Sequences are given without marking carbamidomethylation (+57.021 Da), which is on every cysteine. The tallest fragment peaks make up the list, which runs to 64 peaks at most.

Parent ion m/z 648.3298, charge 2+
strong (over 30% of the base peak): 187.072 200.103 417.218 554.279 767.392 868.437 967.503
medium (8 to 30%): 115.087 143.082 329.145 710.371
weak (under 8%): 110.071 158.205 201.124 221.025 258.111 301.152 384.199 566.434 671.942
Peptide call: AAGEVTGGVHGANR
Reliability: almost certain, 99%
Elemental formula: C52H86N20O19 | Theoretical neutral mass: 1294.6378 Da | Matched intensity: 94% | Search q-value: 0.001 | Precursor neutral mass: 1294.645 Da | Cleavage: one end was not made by the enzyme | Residues the ladder does not order: G8-V9, G11-R14
Matched peaks:
110.071: imm. H
115.087: a2
143.082: b2
187.072: internal GE
200.103: b3
201.124: internal VT
301.152: a4
329.145: b4
384.199: y8++
417.218: y4
554.279: y5
710.371: y7
767.392: y8
868.437: y9
967.503: y10

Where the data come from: Sample conditions: material: cell pellet. Enzyme used for proteolysis: trypsin. Acquired on Q Exactive.